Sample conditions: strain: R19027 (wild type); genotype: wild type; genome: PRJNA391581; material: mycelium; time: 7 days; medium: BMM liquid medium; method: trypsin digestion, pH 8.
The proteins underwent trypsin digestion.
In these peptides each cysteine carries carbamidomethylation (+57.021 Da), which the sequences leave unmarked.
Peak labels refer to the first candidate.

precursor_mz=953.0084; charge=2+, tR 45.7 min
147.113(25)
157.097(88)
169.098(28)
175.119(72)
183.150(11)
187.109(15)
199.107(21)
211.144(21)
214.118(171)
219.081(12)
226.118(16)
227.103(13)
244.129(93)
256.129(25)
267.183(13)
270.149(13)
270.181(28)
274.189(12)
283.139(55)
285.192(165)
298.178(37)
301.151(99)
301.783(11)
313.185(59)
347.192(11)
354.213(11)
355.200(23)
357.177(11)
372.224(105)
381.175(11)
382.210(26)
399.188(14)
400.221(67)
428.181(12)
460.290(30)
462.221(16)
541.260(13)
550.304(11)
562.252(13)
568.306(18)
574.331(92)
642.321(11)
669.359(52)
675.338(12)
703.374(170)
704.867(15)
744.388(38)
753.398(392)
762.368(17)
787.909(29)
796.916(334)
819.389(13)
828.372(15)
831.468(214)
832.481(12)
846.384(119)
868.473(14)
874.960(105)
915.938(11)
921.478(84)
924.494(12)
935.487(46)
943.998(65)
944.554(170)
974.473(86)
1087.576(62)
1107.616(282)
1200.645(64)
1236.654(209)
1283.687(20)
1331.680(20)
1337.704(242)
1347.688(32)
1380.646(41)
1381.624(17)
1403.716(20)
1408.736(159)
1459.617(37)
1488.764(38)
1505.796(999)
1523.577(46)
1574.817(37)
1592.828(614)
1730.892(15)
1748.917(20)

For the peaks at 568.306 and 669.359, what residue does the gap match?
A gap of 101.053 fits threonine (T), residue mass 101.048.

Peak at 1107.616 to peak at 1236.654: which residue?
The gap is 129.038, which matches glutamate (E), residue mass 129.043.

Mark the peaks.
y1 +R (175.119); y2 +V (274.189); y4 +SV (460.290); y5 +N (574.331); y6 +E (703.374); y7 +K (831.468); y8 +L (944.554); y9 +Y (1107.616); y10 +E (1236.654); y11 +T (1337.704); y12 +A (1408.736); y12^2 (704.867); y13 +P (1505.796); y13^2 (753.398); y14 +S (1592.828); y14^2 (796.916); y16 +GV (1748.917); y16^2 (874.960); y17^2 +V (924.494); b2 +GV (157.097); b3 +G (214.118); b4 +V (313.185); b5 +S (400.221); b7 +PA (568.306); b8 +T (669.359); b13 (1331.680); b17 (1730.892); y13-NH3 (1488.764); y13-H2O^2 (744.388); y14-H2O (1574.817); y14-H2O^2 (787.909); b5-H2O (382.210); b7-H2O (550.304); a4 (285.192); a5 (372.224); p-H2O^2 (943.998); internal PA (169.098); internal VS (187.109); internal GVS-H2O (226.118); internal GVS (244.129); internal SPA (256.129); internal NSV-H2O (283.139); internal NSV (301.151); internal VSPA (355.200); internal SPAT (357.177); internal PATE (399.188); internal PATEY (562.252); internal PATEYL (675.338)

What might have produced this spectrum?
GVGVSPATEYLKENSVVR
Probability: 99%

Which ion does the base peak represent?
It is y13 at m/z 1505.796: the last 13 residues (PATEYLKENSVVR), charge 1+.

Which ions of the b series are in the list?
b2, b3, b4, b5, b7, b8, b13 and b17.

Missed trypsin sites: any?
1, namely after K12.